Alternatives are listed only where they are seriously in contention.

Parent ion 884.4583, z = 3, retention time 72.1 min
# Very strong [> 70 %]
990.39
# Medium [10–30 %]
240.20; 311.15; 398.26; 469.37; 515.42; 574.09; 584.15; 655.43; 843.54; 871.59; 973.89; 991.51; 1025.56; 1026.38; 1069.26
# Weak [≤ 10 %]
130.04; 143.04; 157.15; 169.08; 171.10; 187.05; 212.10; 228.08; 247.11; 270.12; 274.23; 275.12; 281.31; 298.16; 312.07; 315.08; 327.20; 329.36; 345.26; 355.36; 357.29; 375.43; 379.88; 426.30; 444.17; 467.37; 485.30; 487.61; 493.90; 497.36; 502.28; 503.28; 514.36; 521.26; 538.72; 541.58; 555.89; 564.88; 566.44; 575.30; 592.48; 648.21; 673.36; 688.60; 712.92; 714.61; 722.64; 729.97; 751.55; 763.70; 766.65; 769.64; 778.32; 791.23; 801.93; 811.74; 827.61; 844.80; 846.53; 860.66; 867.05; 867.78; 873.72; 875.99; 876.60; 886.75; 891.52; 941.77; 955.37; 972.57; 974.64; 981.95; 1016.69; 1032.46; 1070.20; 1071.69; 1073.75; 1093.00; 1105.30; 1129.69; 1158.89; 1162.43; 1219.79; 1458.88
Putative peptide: VASADASAPIPAAAPQAAAESFRWPAK
Match probability: 0.90
Mods: none; Elemental formula: C119H183N33O36; Calculated mass: 2650.3503 Da; Error: +1.0 ppm; Cleavages seen: 8 of 26; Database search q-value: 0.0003; Neutral mass: 2650.353 Da; Order not shown by the fragments: V1-A2, S3-D5, P9-A14, P15-E20, S21-W24, P25-K27
Fragment ions: 315.08 (y3), 891.52 (y7), 1458.88 (y13), 729.97 (y13++), 990.39 (y19++), 1025.56 (y20++), 1069.26 (y21++), 171.10 (b2), 444.17 (b5), 515.42 (b6), 673.36 (b8), 298.16 (y3-NH3), 875.99 (y17-H2O++), 240.20 (b3-H2O), 311.15 (b4-H2O), 584.15 (b7-H2O), 655.43 (b8-H2O), 143.04 (a2)

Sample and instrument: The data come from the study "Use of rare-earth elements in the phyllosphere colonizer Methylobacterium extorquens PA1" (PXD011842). The sample was obtained from Methylorubrum extorquens PA1. The sample: strain: PA1; material: bacterial cells. The peptides come from proteins digested with trypsin. Which instrument and fragmentation? Orbitrap Fusion and HCD. Expect fragment mass errors of up to 0.5 m/z.